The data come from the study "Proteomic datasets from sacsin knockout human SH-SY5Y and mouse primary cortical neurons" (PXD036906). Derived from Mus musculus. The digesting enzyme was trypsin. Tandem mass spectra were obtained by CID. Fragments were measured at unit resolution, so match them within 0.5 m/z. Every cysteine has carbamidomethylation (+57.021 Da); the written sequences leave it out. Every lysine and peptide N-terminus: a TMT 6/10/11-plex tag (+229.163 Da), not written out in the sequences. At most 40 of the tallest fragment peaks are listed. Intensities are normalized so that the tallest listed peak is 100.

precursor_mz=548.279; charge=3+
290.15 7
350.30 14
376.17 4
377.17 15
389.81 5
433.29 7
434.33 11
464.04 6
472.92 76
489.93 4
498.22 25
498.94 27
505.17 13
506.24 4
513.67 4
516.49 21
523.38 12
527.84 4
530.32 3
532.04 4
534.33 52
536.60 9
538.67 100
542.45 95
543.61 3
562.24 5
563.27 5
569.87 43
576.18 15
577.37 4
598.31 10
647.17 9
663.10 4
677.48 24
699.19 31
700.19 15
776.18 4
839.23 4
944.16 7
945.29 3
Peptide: AEPATPAEAAQSDR
Certainty: 0.99
PTMs: only the fixed ones; Calculated mass: 1641.8161 Da; Share of listed intensity explained: 68%; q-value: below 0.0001; Source protein: Myb-binding protein 1A (Mybbp1a, Q7TPV4); Protein positions: 10-23; Measured neutral mass: 1641.815 Da; Residues whose order the peaks leave open: A1-A4, P6-A7, D13-R14
Fragment ions:
- 290.15: y2
- 350.30: b5^2+
- 377.17: y3
- 434.33: b7^2+
- 472.92: y9^2+
- 489.93: b8-H2O^2+
- 498.94: b8^2+
- 505.17: y4
- 506.24: y4 iso1
- 523.38: y10^2+
- 534.33: b9^2+
- 542.45: prec-H2O^3+
- 569.87: b10^2+
- 576.18: y5
- 577.37: y5 iso1
- 598.31: b4
- 647.17: y6
- 677.48: b12^2+
- 699.19: b5
- 700.19: b5 iso1
- 776.18: y7